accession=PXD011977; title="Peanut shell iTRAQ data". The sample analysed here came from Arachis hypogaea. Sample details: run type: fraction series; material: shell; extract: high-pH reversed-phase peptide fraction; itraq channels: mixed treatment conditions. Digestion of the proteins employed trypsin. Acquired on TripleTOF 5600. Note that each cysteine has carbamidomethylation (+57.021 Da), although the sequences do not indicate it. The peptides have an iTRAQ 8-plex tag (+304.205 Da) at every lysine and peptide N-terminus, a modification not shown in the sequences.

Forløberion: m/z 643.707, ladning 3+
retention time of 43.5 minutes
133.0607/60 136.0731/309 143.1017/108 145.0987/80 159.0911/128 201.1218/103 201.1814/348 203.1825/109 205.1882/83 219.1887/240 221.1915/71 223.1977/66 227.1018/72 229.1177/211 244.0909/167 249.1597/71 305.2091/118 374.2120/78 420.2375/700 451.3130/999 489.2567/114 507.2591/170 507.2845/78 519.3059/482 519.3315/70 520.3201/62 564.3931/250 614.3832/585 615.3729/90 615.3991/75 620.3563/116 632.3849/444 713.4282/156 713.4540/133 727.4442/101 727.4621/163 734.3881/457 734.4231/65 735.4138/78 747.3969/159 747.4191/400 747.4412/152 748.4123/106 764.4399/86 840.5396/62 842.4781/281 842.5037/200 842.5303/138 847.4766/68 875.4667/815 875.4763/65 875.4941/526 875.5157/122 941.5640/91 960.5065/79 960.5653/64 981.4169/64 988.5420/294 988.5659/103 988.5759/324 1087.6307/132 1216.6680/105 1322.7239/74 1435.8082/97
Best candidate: DVLDQLVEVYK
Match confidence: 99%
Mods: only the fixed ones | Chemical formula: C74[13C]14H145N19[15N]2O26 | Calculated mass: 1928.1080 Da | Matched intensity: 39% | Bonds covered: 10 of 10 | Precursor neutral mass: 1928.099 Da | Order not shown by the fragments: none
Interpreted peaks: immonium Y = 136.0731; b1 = 420.2375; y1 = 451.3130; b2 = 519.3059; y2 = 614.3832; b3 = 632.3849; y3 = 713.4540; b4 = 747.4191; y4 = 842.5037; b5 = 875.4763; y5 = 941.5640; a6 = 960.5653; b6 = 988.5659; b7 = 1087.6307; b8 = 1216.6680